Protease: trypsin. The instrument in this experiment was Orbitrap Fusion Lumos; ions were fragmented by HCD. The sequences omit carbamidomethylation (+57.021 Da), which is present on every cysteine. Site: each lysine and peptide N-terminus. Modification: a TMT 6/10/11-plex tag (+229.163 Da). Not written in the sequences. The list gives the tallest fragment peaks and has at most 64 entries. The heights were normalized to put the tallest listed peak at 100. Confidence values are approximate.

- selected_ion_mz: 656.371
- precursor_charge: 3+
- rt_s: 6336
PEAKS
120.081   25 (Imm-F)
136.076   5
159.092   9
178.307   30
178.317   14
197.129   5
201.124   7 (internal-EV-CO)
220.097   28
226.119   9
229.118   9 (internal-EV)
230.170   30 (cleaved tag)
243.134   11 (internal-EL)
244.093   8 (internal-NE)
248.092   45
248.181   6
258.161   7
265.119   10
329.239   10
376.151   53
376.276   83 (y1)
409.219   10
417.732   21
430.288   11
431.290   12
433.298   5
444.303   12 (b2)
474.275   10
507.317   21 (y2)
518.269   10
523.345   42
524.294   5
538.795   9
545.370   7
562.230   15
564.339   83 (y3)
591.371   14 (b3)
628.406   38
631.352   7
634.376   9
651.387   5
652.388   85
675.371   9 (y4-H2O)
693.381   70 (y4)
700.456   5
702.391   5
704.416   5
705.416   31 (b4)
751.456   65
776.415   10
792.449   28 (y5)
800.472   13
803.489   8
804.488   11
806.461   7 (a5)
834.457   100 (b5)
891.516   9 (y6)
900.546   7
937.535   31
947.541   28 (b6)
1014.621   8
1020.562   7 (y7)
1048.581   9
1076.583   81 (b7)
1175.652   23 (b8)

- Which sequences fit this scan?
  TLFNELEVVEGMK, 0.99